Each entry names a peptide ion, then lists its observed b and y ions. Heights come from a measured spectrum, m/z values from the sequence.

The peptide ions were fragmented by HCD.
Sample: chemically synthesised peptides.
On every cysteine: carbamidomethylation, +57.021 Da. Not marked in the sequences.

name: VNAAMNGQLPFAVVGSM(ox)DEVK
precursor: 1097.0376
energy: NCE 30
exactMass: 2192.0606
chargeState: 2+
masses: [147.113, 214.119, 246.181, 285.156, 356.193, 487.233, 490.251, 637.286, 658.298, 724.318, 781.340, 786.356, 880.408, 899.440, 979.477, 1050.514, 1294.635, 1407.719]
heights: [5, 18, 5, 47, 25, 14, 4, 4, 7, 14, 54, 12, 47, 16, 20, 20, 100, 24]
ion: ["y1", "b2", "y2", "b3", "b4", "b5", "y4", "y5", "b7", "y6", "y7", "b8", "y8", "b9", "y9", "y10", "y12", "y13"]

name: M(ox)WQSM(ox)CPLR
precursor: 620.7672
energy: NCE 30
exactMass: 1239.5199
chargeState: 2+
masses: [175.119, 288.203, 334.122, 346.665, 385.256, 454.210, 462.181, 545.286, 547.250, 549.213, 692.322, 696.248, 779.354, 907.412, 1093.492]
heights: [20, 3, 41, 1, 38, 3, 29, 32, 6, 5, 20, 3, 100, 96, 13]
ion: ["y1", "y2", "b2", "y5 2+", "y3", "y7 2+", "b3", "y4", "y8 2+", "b4", "y5", "b5", "y6", "y7", "y8"]

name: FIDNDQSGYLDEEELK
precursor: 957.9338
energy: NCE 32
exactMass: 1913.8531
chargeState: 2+
masses: [147.113, 260.197, 261.160, 376.187, 389.239, 490.230, 518.282, 605.257, 647.325, 733.315, 762.352, 820.347, 875.436, 877.369, 1038.499, 1095.520, 1182.552, 1310.611, 1425.638, 1539.681, 1654.708]
heights: [22, 36, 45, 28, 24, 7, 37, 24, 53, 3, 72, 2, 65, 3, 29, 86, 100, 21, 25, 17, 41]
ion: ["y1", "y2", "b2", "b3", "y3", "b4", "y4", "b5", "y5", "b6", "y6", "b7", "y7", "b8", "y8", "y9", "y10", "y11", "y12", "y13", "y14"]

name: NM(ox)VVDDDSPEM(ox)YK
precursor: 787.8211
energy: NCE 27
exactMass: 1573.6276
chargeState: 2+
masses: [147.113, 262.086, 310.176, 361.154, 443.187, 457.212, 460.222, 575.249, 586.254, 607.748, 657.282, 683.307, 690.276, 730.800, 770.339, 805.303, 885.366, 892.335, 1000.393, 1115.420, 1118.431, 1214.488, 1265.466, 1313.557]
heights: [3, 100, 7, 59, 3, 6, 17, 4, 1, 1, 1, 23, 3, 3, 21, 2, 11, 2, 15, 61, 1, 62, 1, 40]
ion: ["y1", "b2", "y2", "b3", "y7 2+", "y3", "b4", "b5", "y4", "y10 2+", "y11 2+", "y5", "b6", "y12 2+", "y6", "b7", "y7", "b8", "y8", "y9", "b10", "y10", "b11", "y11"]

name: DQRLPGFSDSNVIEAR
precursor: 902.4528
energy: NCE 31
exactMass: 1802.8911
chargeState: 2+
masses: [175.119, 246.156, 400.194, 513.278, 609.281, 646.318, 658.815, 788.426, 844.939, 901.453, 1016.480, 1194.575, 1291.628, 1316.623, 1404.712, 1558.750, 1629.787]
heights: [4, 5, 3, 2, 1, 2, 1, 9, 100, 2, 6, 1, 9, 1, 2, 2, 1]
ion: ["y1", "y2", "b3", "b4", "b11 2+", "y12 2+", "b12 2+", "y7", "y15 2+", "b8", "b9", "y11", "y12", "b12", "y13", "b14", "b15"]

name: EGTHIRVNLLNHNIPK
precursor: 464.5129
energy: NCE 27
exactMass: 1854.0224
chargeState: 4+
masses: [147.113, 187.071, 244.166, 304.679, 357.250, 361.701, 416.567, 418.243, 439.930, 454.241, 462.253, 471.293, 474.785, 477.625, 500.267, 510.783, 523.311, 531.806, 537.962, 556.993, 567.325, 570.313, 576.001, 608.352, 624.346, 692.876, 722.394, 749.897, 806.439]
heights: [57, 6, 100, 40, 19, 5, 58, 17, 22, 10, 19, 48, 5, 45, 38, 18, 37, 5, 11, 23, 27, 15, 23, 12, 48, 8, 19, 10, 5]
ion: ["y1", "b2", "y2", "y5 2+", "y3", "y6 2+", "b11 3+", "y7 2+", "y11 3+", "b8 2+", "b12 3+", "y4", "y8 2+", "y12 3+", "b13 3+", "b9 2+", "y13 3+", "y9 2+", "b14 3+", "y14 3+", "b10 2+", "b15 3+", "y15 3+", "y5", "b11 2+", "b12 2+", "y6", "b13 2+", "b14 2+"]

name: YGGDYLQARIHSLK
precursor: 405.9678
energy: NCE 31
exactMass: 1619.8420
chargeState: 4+
masses: [147.113, 221.092, 242.648, 260.197, 278.114, 347.229, 355.889, 377.240, 393.140, 410.244, 412.759, 448.586, 467.593, 476.788, 484.288, 533.330, 556.204, 597.372, 614.862, 672.375, 700.886, 753.473, 824.510, 952.569, 1065.653]
heights: [44, 16, 1, 16, 6, 26, 2, 2, 31, 6, 31, 2, 1, 92, 7, 100, 9, 3, 58, 31, 4, 3, 10, 8, 2]
ion: ["y1", "b2", "y4 2+", "y2", "b3", "y3", "y9 3+", "y6 2+", "b4", "y10 3+", "y7 2+", "y11 3+", "y12 3+", "y8 2+", "y4", "y9 2+", "b5", "y5", "y10 2+", "y11 2+", "y12 2+", "y6", "y7", "y8", "y9"]

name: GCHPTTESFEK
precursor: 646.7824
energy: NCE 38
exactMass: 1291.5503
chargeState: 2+
masses: [147.113, 218.059, 276.155, 355.118, 423.224, 469.727, 510.256, 538.256, 553.219, 618.272, 639.298, 654.266, 740.346, 783.309, 841.394, 870.341, 938.447, 1017.409, 1075.505, 1146.452]
heights: [39, 7, 20, 58, 15, 10, 32, 18, 3, 5, 11, 4, 18, 7, 17, 13, 100, 2, 4, 3]
ion: ["y1", "b2", "y2", "b3", "y3", "y8 2+", "y4", "y9 2+", "b5", "y10 2+", "y5", "b6", "y6", "b7", "y7", "b8", "y8", "b9", "y9", "b10"]